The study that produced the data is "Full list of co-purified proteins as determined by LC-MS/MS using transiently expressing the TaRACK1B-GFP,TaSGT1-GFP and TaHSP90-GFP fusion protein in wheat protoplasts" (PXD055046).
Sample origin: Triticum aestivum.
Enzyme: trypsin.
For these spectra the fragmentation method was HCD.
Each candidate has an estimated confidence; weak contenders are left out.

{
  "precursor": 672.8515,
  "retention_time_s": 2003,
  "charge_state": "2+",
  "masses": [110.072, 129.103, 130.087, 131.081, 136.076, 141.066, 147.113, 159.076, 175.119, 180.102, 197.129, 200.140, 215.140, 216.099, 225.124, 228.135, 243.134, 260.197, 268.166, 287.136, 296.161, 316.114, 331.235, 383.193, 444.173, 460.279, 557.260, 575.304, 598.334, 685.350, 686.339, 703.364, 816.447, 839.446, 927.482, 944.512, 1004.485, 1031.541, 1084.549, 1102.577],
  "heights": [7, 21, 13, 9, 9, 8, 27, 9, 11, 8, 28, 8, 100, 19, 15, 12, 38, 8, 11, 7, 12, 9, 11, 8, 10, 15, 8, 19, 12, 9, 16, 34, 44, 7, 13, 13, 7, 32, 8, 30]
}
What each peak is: 147.11 [y1 +K], 260.20 [y2 +I], 331.24 [y3 +A], 460.28 [y4 +E], 575.30 [y5 +D], 703.36 [y6 +Q], 816.45 [y7 +I], 944.51 [y8 +Q], 1031.54 [y9 +S], 1102.58 [y10 +A], 243.13 [b2 +EL], 129.10 [y1-H2O], 130.09 [y1-NH3], 685.35 [y6-H2O], 686.34 [y6-NH3], 927.48 [y8-NH3], 225.12 [b2-H2O], 296.16 [b3-H2O], 383.19 [b4-H2O], 215.14 [a2], 131.08 [int(AS-CO)], 141.07 [int(AS-H2O)], 159.08 [int(AS)], 216.10 [int(SQ)], 287.14 [int(ASQ)], 316.11 [int(DEA)], 444.17 [int(QDEA)]
Assignment: ELASQIQDEAIK, 99%
Mods: none
Molecular formula: C57H97N15O22
Explained intensity: 80%
Observed mass: 1343.688 Da
Residues the ladder does not order: E1-L2